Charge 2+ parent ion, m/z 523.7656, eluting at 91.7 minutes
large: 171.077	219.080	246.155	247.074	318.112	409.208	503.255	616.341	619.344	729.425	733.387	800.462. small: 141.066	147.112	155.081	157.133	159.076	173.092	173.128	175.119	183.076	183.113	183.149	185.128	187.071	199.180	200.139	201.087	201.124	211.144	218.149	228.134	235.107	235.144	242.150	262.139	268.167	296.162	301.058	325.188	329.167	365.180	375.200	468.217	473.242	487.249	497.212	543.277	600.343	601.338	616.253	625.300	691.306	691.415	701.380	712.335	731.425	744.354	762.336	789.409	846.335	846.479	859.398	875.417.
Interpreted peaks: 616.341 is y5; 247.074 is b2; 800.462 is y7; 219.080 is a2; 318.112 is b3; 729.425 is y6; 503.255 is y4; 246.155 is y2; 173.092 is internal EA-CO; 175.119 is y1; 201.087 is internal EA; 157.133 is internal AI-CO; 375.200 is y3; 183.076 is internal EA-H2O; 185.128 is internal AI; 242.150 is internal LQ
Suggested sequence: DMAILQEAR, probability 0.90
Formula: C43H75N13O15S
Calculated mass: 1045.5226 Da
Intensity explained: 55%
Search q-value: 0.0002
From protein: ATP-dependent DNA helicase RecG (B9G79_07595, A0A1Z3NDA2)
Protein positions: 649-657

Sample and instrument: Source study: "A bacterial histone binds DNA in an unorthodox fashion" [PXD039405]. Sample conditions: organism: Bdellovibrio bacteriovorus; material: cells; extract: whole cell extract; method: Q Exactive, HCD, 120 min gradient. The sample was digested using trypsin. Tandem mass spectra were obtained by HCD.